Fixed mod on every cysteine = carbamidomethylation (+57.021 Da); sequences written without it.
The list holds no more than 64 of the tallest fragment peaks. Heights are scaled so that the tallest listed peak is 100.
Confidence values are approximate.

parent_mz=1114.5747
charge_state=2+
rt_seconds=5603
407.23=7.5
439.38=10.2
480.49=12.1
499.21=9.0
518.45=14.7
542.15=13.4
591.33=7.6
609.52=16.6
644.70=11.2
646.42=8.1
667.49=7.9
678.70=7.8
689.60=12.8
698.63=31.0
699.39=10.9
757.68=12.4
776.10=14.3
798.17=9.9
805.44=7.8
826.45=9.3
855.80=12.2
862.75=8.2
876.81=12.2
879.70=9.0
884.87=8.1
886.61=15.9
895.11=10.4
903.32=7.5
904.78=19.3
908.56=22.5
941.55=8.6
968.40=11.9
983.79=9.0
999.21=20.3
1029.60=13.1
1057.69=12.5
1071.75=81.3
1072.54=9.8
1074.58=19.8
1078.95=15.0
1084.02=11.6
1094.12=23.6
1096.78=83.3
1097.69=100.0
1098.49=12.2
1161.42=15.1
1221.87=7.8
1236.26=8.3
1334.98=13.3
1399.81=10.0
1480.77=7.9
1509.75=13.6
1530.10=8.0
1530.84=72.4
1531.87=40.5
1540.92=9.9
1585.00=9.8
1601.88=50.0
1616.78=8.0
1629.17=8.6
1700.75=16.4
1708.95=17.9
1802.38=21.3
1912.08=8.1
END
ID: DPDVTVAPVFLLGESSVEYGK[+6.0201]
Posterior probability: 65%
Observed mass: 2227.135 Da
Marked peaks: 609.52 = b6-H2O, 698.63 = b7, 886.61 = y8-H2O, 904.78 = y8, 1074.58 = y10, 1334.98 = y12, 1530.84 = y14, 1531.87 = y14 M+1, 1540.92 = b15, 1585.00 = y15-NH3, 1601.88 = y15, 1708.95 = b17-H2O

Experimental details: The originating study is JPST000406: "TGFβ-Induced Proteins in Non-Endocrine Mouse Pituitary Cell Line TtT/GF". The origin of the sample is Mus musculus. Experimental condition: strain: TtT/GF; material: cultured cells; silac mix: vehicle (light) and TGFβ (heavy); fraction: fraction 1. Proteins were digested with trypsin. Spectra from LTQ Orbitrap. Fragments were measured at unit resolution, so match them within 0.5 m/z.